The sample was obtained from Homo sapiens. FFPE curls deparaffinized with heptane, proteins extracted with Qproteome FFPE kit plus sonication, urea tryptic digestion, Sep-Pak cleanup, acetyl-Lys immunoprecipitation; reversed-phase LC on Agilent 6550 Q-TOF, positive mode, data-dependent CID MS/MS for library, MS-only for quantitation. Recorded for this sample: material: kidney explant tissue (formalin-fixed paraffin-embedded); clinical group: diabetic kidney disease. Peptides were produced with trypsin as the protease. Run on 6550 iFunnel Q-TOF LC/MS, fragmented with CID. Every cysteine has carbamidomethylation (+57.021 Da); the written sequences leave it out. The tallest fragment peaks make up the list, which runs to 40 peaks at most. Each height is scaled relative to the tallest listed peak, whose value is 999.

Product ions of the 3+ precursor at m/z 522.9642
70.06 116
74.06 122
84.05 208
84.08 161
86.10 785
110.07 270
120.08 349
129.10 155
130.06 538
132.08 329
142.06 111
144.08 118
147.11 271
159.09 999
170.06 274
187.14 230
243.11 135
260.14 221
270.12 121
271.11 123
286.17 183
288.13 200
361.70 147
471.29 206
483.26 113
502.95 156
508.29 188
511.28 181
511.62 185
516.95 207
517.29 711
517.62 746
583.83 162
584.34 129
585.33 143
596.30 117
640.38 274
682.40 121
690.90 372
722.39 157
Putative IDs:
#1 WTLAFLLHNPQVK 99%
PTMs: none | Chemical formula: C76H115N19O17 | Calculated monoisotopic mass: 1565.8718 Da | Precursor error: -0.7 ppm | Bonds covered: 7 of 12 | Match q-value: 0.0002 | Measured neutral mass: 1565.871 Da | Residues the ladder does not order: A4-L7, P10-V12
Marked peaks:
* 70.06 = Imm-P
* 74.06 = y_1^2
* 84.05 = Imm-Q-NH3
* 84.08 = Imm-K-NH3
* 86.10 = Imm-L/I
* 110.07 = Imm-H
* 120.08 = Imm-F
* 129.10 = y_1-H2O
* 147.11 = y_1
* 159.09 = Imm-W
* 260.14 = a_2
* 270.12 = b_2-H2O
* 286.17 = int TLA
* 288.13 = b_2
* 361.70 = y_6^2
* 471.29 = y_4
* 516.95 = precursor-H2O^3
* 517.29 = precursor-NH3^3
* 517.62 = precursor-NH3^3 isotope
* 583.83 = y_10^2
* 585.33 = y_5
* 640.38 = y_11^2
* 682.40 = y_12-NH3^2
* 690.90 = y_12^2
* 722.39 = y_6